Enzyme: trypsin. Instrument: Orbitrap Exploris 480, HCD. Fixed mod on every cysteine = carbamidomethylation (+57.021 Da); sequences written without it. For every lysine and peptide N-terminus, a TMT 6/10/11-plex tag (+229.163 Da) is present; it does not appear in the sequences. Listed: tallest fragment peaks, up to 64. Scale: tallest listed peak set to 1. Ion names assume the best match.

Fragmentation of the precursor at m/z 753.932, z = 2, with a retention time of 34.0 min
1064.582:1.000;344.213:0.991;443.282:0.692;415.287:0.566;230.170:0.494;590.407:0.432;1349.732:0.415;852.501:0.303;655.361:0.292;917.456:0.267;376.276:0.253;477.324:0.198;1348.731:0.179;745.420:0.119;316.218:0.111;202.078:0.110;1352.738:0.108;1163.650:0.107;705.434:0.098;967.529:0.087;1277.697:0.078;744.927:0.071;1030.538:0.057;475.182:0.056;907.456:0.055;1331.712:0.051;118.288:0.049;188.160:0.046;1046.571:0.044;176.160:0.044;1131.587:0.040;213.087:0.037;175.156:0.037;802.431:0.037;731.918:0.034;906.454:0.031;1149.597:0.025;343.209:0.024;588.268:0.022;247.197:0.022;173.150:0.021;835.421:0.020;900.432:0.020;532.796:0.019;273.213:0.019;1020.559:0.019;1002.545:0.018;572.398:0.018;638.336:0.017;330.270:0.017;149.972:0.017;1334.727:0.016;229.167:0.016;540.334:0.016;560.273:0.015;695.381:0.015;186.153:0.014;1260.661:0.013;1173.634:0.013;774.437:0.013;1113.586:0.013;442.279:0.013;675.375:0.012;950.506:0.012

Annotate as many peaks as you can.
internal-PD: 213.087
cleaved tag: 230.170
a1: 316.218
b1: 344.213
y1: 376.276
a2: 415.287
b2: 443.282
internal-PDFD: 475.182
y2: 477.324
y7(2+): 532.796
b3: 540.334
y3-H2O: 572.398
internal-PDFDL: 588.268
y3: 590.407
b4-NH3: 638.336
b4: 655.361
y4: 705.434
parent-H2O(2+): 744.927
parent-NH3(2+): 745.420
a5: 774.437
b5: 802.431
y5: 852.501
b6-NH3: 900.432
b6: 917.456
y6-NH3: 950.506
y6: 967.529
a7: 1002.545
b7: 1030.538
y7-H2O: 1046.571
y7: 1064.582
b8-H2O: 1113.586
b8: 1131.587
y8: 1163.650

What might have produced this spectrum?
NVPDFDLTK, 0.99

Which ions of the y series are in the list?
y1, y2, y3, y4, y5, y6, y7 and y8.

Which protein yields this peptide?
Multifunctional fusion protein (lpxC, A0A0N1KRP6, Chryseobacterium indologenes), residues 309 to 317; it is shared, with other genes numbering 2.

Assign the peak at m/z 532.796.
m/z 532.796 is labelled y7(2+), which refers to the last 7 residues (PDFDLTK), charge 2+.

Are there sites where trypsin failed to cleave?
The peptide contains none.